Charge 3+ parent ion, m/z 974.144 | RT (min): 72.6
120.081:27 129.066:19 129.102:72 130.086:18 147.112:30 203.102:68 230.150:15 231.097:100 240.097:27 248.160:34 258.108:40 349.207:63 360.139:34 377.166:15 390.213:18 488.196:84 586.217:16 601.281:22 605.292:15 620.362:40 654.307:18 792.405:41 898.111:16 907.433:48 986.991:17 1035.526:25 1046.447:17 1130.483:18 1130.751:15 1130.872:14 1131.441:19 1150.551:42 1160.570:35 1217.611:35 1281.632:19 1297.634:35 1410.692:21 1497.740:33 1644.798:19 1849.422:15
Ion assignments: {"147.112": "y1 +K", "248.160": "y2 +T", "349.207": "y3 +T", "620.362": "y6 +GTI", "792.405": "y8 +GD", "907.433": "y9 +D", "1035.526": "y10 +K", "1150.551": "y11 +D", "1297.634": "y12 +F", "1410.692": "y13 +L", "1497.740": "y14 +S", "1644.798": "y15 +F", "986.991": "y18++ +KEA", "1160.570": "y21++ +AEF", "231.097": "b2 +TE", "360.139": "b3 +E", "488.196": "b4 +Q", "601.281": "b5 +I", "129.102": "y1-H2O", "130.086": "y1-NH3", "230.150": "y2-H2O", "654.307": "b6-H2O", "203.102": "a2", "240.097": "EQ-H2O internal", "258.108": "EQ internal", "120.081": "Imm-F"}
Peptide call: TEEQIAEFKEAFSLFDKDGDGTITTK (confident, 99%)
Intensity explained: 80%
Bond coverage: 17 of 25
Observed mass: 2919.410 Da

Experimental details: Source species: Homo sapiens. The sample: clinical group: histologically normal; time: fetal; material: testis; extract: basic reversed-phase peptide fractionation; method: basic reversed-phase fractionation, LTQ Orbitrap Elite; fraction: 09. Peptides were fragmented with HCD.